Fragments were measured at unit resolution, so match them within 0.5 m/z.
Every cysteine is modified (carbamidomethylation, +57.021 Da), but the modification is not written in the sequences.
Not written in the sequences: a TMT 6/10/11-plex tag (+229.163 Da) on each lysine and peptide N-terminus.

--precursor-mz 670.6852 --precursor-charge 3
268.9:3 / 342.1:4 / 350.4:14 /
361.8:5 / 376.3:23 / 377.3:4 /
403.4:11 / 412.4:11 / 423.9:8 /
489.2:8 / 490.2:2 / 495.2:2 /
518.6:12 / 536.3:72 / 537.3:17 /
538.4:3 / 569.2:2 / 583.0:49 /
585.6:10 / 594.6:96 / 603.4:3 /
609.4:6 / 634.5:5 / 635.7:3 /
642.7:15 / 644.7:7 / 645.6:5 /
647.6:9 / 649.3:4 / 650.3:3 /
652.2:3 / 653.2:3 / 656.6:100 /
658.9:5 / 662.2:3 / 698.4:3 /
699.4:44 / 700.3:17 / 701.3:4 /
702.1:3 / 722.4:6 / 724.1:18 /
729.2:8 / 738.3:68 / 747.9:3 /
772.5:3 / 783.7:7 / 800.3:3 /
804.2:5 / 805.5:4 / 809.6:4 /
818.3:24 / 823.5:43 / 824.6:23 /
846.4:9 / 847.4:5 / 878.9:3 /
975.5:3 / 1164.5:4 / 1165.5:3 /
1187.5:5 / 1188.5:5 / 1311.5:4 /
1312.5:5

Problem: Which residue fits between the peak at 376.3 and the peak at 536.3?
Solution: Here the gap is 160.0, a match for cysteine (C) with carbamidomethylation with its residue mass of 160.0.

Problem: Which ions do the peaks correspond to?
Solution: 376.3 is y1, 536.3 is y2, 699.4 is y3, 350.4 is y3++, 846.4 is y4, 423.9 is y4++, 975.5 is y5, 1187.5 is y7, 594.6 is y7++, 644.7 is y8++, 609.4 is b3, 722.4 is b4, 361.8 is b4++, 823.5 is b5, 412.4 is b5++, 518.6 is b7++, 1164.5 is b8, 583.0 is b8++, 656.6 is b9++, 738.3 is b10++, 818.3 is b11++, 805.5 is b5-H2O, 403.4 is b5-H2O++, 377.3 is y1 13C, 537.3 is y2 13C, 700.3 is y3 13C, 824.6 is b5 13C, 847.4 is y4 13C, 1165.5 is b8 13C, 1188.5 is y7 13C

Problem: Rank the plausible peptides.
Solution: HLELTPDEFYCK (high, 99%)

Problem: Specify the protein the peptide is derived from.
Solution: Alanine aminotransferase, mitochondrial (ALT1, P52893), residues 528 to 539.